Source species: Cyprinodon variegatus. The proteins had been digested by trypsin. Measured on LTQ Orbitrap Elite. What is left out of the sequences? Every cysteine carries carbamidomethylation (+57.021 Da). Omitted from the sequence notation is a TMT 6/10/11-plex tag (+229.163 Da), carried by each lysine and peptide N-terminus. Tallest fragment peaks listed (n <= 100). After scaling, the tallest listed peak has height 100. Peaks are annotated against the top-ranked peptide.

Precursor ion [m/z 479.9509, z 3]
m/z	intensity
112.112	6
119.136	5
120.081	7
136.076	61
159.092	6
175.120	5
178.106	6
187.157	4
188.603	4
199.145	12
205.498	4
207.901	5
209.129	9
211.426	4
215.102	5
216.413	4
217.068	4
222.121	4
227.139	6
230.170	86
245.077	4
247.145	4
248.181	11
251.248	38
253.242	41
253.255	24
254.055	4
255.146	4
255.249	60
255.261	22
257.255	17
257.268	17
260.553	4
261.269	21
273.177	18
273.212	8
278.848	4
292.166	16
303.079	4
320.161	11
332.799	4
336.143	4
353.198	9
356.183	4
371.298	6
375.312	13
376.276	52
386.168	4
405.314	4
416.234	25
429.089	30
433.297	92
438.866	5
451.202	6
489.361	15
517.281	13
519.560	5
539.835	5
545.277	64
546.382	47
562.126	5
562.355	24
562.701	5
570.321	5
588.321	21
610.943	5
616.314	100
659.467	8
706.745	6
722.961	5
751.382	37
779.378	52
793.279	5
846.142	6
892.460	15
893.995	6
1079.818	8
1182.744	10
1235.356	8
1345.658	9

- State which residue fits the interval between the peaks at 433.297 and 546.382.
  Measured gap 113.085 versus residue mass 113.084: a match to leucine or isoleucine (L/I).

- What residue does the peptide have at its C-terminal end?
  Lysine, i.e. K.

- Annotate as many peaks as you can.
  {"y1": 376.276, "y2": 433.297, "y3": 546.382, "y4": 659.467, "b2": 416.234, "b3": 545.277, "b4": 616.314, "b5": 779.378, "b6": 892.460, "a1": 273.212, "a3": 517.281, "a4": 588.321, "a5": 751.382, "internal DE": 245.077, "imm. Y": 136.076, "whole tag": 230.170}

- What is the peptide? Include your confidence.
  1. ADEAYLIGK, probability 99%

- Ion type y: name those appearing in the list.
  y1, y2, y3 and y4.

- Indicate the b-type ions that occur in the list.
  b2, b3, b4, b5 and b6.